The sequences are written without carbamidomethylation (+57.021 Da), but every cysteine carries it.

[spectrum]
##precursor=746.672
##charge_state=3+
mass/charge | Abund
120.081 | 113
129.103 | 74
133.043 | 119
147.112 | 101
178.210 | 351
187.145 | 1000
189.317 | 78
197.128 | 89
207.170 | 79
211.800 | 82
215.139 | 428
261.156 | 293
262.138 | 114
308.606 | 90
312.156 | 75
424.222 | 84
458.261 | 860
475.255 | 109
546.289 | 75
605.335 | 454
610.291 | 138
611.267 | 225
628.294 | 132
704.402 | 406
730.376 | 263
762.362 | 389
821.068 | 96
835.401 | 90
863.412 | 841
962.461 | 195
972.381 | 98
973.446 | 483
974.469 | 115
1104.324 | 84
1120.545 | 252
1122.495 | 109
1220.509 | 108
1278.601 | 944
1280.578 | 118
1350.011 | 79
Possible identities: {"ELGDNVVACTGCVTSEADVNK": "firm, 99%"}
PTMs: only the fixed ones
Elemental formula: C89H148N26O37S2
Calculated monoisotopic mass: 2236.9940 Da
Observed mass: 2236.994 Da
Order not shown by the fragments: E1-V6, V7-C9, T10-V13, S15-E16, D18-V19
Labelled peaks: 147.112 (y1), 261.156 (y2), 475.255 (y4), 546.289 (y5), 762.362 (y7), 863.412 (y8), 1280.578 (y12), 628.294 (b6), 129.103 (y1-H2O), 611.267 (b6-NH3), 215.139 (a2), 133.043 (C(cam) immonium)

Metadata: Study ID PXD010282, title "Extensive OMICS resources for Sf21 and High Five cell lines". Species in the dataset: Spodoptera frugiperda and Trichoplusia ni. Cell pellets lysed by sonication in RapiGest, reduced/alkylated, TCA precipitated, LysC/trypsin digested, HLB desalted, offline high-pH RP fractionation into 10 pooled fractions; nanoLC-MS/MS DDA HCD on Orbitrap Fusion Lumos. Experimental condition: strain: High Five; material: cells; extract: tryptic peptides, high pH reversed-phase prefractionated; method: MaxQuant Andromeda peak list, HCD FTMS. Protease used: trypsin. Charge deconvolution was applied to those fragments whose charge was readable.